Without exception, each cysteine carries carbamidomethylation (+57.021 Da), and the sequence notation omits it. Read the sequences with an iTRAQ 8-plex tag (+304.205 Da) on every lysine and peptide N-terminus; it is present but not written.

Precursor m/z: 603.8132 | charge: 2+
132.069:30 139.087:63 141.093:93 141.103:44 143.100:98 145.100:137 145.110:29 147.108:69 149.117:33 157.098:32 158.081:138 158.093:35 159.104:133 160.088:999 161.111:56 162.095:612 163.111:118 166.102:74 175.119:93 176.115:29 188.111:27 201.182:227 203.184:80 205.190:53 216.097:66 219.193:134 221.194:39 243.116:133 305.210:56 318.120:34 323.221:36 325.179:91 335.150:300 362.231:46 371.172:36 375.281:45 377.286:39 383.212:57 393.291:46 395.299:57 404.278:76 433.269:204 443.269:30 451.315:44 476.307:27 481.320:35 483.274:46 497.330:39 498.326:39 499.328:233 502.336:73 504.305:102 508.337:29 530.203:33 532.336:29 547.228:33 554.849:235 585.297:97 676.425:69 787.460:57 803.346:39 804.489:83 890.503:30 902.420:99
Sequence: VQQPDCR - 90%
Modifications: only the fixed ones
Monoisotopic mass: 1205.6130 Da
Precursor error: -0.9 ppm
Backbone bonds with an ion: 5 of 6
Order taken from the database: P4-D5
Interpreted peaks:
175.119,y1 +R
335.150,y2 +C
547.228,y4 +PD
803.346,y6 +QQ
404.278,b1 +V
532.336,b2 +Q
158.093,y1-NH3
318.120,y2-NH3
530.203,y4-NH3
305.210,tag ion

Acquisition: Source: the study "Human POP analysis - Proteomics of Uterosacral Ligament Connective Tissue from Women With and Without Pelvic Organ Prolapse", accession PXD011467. Organism: Homo sapiens. Conditions of this sample: material: uterosacral ligament connective tissue. Protease for the digest: trypsin. Instrument for these spectra: Q Exactive.